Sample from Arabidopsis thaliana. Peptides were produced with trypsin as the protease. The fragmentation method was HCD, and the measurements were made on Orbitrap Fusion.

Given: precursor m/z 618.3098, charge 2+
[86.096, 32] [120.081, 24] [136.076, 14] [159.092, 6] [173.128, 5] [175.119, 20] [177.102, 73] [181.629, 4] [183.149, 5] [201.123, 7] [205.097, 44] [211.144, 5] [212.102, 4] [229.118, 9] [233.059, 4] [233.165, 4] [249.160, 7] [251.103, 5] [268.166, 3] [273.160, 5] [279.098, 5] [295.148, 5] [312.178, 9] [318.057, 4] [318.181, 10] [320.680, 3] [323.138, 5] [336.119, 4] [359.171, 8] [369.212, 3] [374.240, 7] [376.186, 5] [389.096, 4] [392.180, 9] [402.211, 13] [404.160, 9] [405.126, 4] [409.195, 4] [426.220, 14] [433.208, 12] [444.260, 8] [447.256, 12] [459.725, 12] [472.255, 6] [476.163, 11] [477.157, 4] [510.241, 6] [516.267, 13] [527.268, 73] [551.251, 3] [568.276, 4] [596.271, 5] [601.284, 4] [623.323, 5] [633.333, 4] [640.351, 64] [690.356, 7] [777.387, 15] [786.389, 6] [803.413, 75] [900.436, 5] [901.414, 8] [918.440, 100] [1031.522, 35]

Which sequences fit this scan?
GFLDYITNHR - 0.99

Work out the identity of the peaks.
m/z 86.10: immonium L/I
m/z 120.08: immonium F
m/z 136.08: immonium Y
m/z 175.12: y1
m/z 177.10: a2
m/z 201.12: int. LD-28
m/z 205.10: b2
m/z 229.12: int. LD
m/z 251.10: int. DY-28
m/z 279.10: int. DY
m/z 295.15: y2-17
m/z 312.18: y2
m/z 318.18: b3
m/z 320.68: y5^2
m/z 376.19: int. FLD
m/z 392.18: int. LDY
m/z 402.21: y6^2
m/z 409.20: y3-17
m/z 426.22: y3
m/z 433.21: b4
m/z 459.73: y7^2
m/z 510.24: y4-17
m/z 516.27: y8^2
m/z 527.27: y4
m/z 568.28: a5
m/z 596.27: b5
m/z 623.32: y5-17
m/z 640.35: y5
m/z 786.39: y6-17
m/z 803.41: y6
m/z 900.44: y7-18
m/z 901.41: y7-17
m/z 918.44: y7
m/z 1031.52: y8